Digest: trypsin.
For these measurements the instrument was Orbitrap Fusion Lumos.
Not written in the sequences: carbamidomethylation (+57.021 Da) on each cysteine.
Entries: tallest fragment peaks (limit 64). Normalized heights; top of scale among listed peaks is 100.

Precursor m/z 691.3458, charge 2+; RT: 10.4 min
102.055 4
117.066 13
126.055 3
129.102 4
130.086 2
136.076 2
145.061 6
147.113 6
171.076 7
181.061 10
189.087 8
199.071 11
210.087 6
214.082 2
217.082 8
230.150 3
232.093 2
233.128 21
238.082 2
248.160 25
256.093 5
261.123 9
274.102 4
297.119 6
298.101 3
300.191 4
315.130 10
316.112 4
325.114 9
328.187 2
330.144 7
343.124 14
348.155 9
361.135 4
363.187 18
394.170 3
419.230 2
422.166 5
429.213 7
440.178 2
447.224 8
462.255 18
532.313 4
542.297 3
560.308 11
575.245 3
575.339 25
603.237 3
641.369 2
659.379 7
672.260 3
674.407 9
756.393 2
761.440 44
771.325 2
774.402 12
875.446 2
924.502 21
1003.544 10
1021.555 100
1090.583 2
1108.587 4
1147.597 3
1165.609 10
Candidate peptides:
  ESGSPYSVLVDTK, probability 0.99
Chemical formula: C60H96N14O23
Theoretical neutral mass: 1380.6773 Da
Mass error: -0.2 ppm
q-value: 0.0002
Identified fragments:
1021.555 → y9
761.440 → y7
575.339 → y5
248.160 → y2
233.128 → int. PY-CO
924.502 → y8
462.255 → y4
363.187 → y3
343.124 → b4-H2O
117.066 → int. SG-CO
199.071 → b2-H2O
560.308 → int. PYSVL
1003.544 → y9-H2O
1165.609 → y11
348.155 → int. SPY
674.407 → y6
261.123 → int. PY
217.082 → b2
189.087 → a2
447.224 → int. PYSV
659.379 → int. PYSVLV
330.144 → int. SPY-H2O
145.061 → int. SG
147.113 → y1
256.093 → b3-H2O
361.135 → b4
274.102 → b3
129.102 → y1-H2O
1108.587 → y10
102.055 → a1
300.191 → int. SVL
603.237 → b6-H2O
1147.597 → y11-H2O
230.150 → y2-H2O
1090.583 → y10-H2O
136.076 → Y immonium
328.187 → int. LVD
130.086 → y1-NH3
232.093 → int. SGS
440.178 → b5-H2O
214.082 → int. SGS-H2O